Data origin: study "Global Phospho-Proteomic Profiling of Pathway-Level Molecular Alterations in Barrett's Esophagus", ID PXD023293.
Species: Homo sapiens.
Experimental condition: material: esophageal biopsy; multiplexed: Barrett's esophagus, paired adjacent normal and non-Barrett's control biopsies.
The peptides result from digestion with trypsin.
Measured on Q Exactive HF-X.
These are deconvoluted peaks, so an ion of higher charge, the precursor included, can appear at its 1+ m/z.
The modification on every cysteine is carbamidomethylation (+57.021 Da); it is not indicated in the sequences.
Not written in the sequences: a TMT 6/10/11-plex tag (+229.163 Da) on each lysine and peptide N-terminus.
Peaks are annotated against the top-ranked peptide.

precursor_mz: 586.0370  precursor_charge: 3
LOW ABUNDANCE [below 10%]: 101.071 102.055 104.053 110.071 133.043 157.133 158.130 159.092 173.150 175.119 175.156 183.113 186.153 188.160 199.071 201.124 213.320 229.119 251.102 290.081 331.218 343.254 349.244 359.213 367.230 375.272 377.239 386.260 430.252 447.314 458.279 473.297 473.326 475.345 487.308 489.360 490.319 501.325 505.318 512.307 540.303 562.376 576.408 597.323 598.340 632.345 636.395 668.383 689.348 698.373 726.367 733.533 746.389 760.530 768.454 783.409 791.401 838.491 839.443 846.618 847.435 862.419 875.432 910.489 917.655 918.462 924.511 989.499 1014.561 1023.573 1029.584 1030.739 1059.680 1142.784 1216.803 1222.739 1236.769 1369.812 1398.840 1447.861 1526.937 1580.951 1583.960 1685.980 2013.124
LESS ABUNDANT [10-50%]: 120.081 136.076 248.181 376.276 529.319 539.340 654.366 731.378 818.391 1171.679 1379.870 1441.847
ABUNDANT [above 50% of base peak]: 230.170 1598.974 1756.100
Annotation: 376.276 = y1; 733.533 = y2; 846.618 = y3; 917.655 = y4; 1030.739 = y5; 1216.803 = y7; 1379.870 = y8; 377.239 = b1; 540.303 = b2; 597.323 = b3; 726.367 = b4; 839.443 = b5; 910.489 = b6; 1023.573 = b7; 349.244 = a1; 512.307 = a2; 698.373 = a4; 1756.100 = prec; 102.055 = Imm-E; 120.081 = Imm-F; 136.076 = Imm-Y; 230.170 = intact tag
Matches: {"FYGELALKK": "near certain, 99%"}
Modifications: only the fixed ones
Chemical formula: C76[13C]12H141N14[15N]3O19
Intensity explained: 43%
Cleavages seen: 8 of 8
From protein: DNA-dependent protein kinase catalytic subunit (PRKDC, P78527)
Protein positions: 156-164
Protein's organism: Homo sapiens
Order taken from the database: none